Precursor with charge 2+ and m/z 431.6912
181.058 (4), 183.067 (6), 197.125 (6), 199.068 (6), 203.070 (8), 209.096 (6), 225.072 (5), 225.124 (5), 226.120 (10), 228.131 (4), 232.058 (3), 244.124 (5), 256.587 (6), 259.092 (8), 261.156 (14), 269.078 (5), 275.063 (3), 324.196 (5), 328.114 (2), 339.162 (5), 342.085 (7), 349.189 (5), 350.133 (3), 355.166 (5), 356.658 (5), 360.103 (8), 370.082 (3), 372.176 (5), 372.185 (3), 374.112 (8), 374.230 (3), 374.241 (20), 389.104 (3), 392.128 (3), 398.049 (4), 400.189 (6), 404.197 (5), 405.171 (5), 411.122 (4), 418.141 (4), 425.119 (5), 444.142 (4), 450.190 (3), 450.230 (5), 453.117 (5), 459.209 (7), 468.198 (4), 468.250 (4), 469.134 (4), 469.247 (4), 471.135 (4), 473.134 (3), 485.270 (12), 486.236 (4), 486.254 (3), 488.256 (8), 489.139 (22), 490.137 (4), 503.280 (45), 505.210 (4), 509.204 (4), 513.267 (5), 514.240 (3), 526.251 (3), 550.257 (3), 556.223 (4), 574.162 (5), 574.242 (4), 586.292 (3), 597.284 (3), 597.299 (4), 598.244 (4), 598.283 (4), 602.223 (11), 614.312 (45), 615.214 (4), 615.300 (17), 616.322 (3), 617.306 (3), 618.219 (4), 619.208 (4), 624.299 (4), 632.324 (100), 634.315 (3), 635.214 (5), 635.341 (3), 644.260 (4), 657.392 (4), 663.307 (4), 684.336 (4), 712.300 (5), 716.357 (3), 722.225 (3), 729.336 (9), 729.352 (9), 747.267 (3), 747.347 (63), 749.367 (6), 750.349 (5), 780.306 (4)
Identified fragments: 261.16 (y2), 374.24 (y3), 503.28 (y4), 632.32 (y5), 747.35 (y6), 360.10 (b3), 489.14 (b4), 602.22 (b5), 485.27 (y4-H2O), 486.25 (y4-NH3), 614.31 (y5-H2O), 615.30 (y5-NH3), 729.34 (y6-H2O), 471.14 (b4-H2O), 203.07 (a2), 259.09 (EE internal), 372.18 (EEI internal)
Leading candidate: DDEEINK (prob. 95%)
PTMs: none | Molecular formula: C34H55N9O17 | Calculated monoisotopic mass: 861.3716 Da | Share of listed intensity explained: 52% | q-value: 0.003 | Protein: Ankyrin repeat domain-containing protein 12 (ANKRD12, Q6UB98) | Protein positions: 367-373 | Protein's organism: Homo sapiens | Termini: one end was not made by the enzyme | Residues whose order the peaks leave open: N6-K7

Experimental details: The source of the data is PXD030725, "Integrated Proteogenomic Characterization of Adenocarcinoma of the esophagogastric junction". This sample is of Homo sapiens origin. Peptides were generated by digestion with trypsin. The spectra were recorded on autoflex.